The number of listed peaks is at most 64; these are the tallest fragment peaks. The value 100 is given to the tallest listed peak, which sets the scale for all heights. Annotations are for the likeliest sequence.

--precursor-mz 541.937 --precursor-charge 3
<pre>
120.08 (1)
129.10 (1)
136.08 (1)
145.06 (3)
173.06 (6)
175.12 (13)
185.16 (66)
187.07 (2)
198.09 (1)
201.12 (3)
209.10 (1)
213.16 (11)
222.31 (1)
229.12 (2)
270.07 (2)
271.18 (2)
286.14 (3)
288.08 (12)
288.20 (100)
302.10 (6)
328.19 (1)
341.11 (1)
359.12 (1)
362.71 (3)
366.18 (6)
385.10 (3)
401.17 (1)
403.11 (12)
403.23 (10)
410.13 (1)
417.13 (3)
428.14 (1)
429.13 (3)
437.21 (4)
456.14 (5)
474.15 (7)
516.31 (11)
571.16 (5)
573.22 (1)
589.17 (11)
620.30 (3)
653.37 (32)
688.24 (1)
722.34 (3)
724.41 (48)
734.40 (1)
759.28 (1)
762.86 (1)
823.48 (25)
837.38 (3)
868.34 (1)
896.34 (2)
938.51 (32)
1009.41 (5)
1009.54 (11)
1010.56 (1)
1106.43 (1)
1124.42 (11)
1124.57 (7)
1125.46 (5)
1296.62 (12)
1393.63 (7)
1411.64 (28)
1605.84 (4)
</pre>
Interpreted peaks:
m/z 175.12: y1
m/z 288.20: y2
m/z 403.23: y3
m/z 516.31: y4
m/z 653.37: y5
m/z 724.41: y6
m/z 362.71: y6^2+
m/z 823.48: y7
m/z 938.51: y8
m/z 1009.54: y9
m/z 1124.57: y10
m/z 620.30: y11^2+
m/z 1296.62: y12
m/z 1411.64: y13
m/z 762.86: y14^2+
m/z 213.16: b2
m/z 328.19: b3
m/z 271.18: y2-NH3
m/z 1393.63: y13-H2O
m/z 185.16: a2
m/z 145.06: internal DG-CO
m/z 173.06: internal DG
m/z 187.07: internal DA
m/z 201.12: internal ID-CO
m/z 209.10: internal AH
m/z 229.12: internal ID
m/z 286.14: internal IDG
m/z 288.08: internal DGD
m/z 302.10: internal DDA
m/z 359.12: internal GDDA
m/z 366.18: internal HID
m/z 401.17: internal IDGD
m/z 403.11: internal DGDD
m/z 417.13: internal DDAD
m/z 437.21: internal AHID
Proposed sequence: VIDGDDADVAHIDIR (0.99)
Monoisotopic mass: 1622.7900 Da; Share of listed intensity explained: 85%; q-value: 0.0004; Organism: Sordaria macrospora; Order taken from the database: none

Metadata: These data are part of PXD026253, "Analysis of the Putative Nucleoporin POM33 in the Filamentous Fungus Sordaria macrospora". The specimen is from Sordaria macrospora. Experimental condition: material: mycelium; medium: biomalt maize medium (BMM), liquid; time: 3 days growth; extract: anti-TagRFP-T pulldown, in-gel tryptic digest. Digestion enzyme: trypsin. Data acquired on Q Exactive HF. Charge deconvolution was applied to those fragments whose charge was readable.